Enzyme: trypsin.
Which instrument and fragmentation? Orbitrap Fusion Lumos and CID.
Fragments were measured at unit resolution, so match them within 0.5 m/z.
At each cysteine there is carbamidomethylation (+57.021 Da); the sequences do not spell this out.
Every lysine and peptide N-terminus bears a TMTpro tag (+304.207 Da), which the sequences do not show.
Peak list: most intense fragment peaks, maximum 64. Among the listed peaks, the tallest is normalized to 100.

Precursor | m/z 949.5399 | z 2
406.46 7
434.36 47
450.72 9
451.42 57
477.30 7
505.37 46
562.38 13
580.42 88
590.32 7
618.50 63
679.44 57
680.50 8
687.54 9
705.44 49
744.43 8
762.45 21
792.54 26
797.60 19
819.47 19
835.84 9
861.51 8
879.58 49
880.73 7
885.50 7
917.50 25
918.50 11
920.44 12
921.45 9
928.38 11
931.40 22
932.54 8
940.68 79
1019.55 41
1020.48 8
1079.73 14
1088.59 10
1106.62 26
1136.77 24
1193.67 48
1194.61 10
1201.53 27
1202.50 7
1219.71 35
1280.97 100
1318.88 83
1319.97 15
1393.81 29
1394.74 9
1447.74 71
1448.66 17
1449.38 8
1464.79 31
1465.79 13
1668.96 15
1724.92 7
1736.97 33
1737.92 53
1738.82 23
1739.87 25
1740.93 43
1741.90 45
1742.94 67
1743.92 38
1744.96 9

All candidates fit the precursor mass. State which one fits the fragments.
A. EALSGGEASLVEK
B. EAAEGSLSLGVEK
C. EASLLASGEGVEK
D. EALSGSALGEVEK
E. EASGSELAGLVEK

Candidate A. Ion matches (b and y): 22 for A, 14 for B, 12 for C, 17 for D and 13 for E.

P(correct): 0.99
What each peak is: 580.42: y2, 1318.88: b11, 940.68: p-H2O++, 1447.74: b12, 618.50: b3, 451.42: y1, 679.44: y3, 879.58: y5, 705.44: b4, 1193.67: y9, 434.36: b1, 505.37: b2, 1019.55: b8, 1219.71: b10, 1464.79: y12, 1393.81: y11, 792.54: y4, 1106.62: b9, 1136.77: y8, 762.45: b5, 819.47: b6, 1448.66: b12 M+1, 1319.97: b11 M+1, 1079.73: y7, 1465.79: y12 M+1, 562.38: y2-H2O, 1194.61: y9 M+1, 1088.59: b9-H2O, 1394.74: y11 M+1, 687.54: b4-H2O, 680.50: y3 M+1, 861.51: y5-H2O, 1020.48: b8 M+1, 744.43: b5-H2O, 477.30: a2, 590.32: a3, 406.46: a1, 880.73: y5 M+1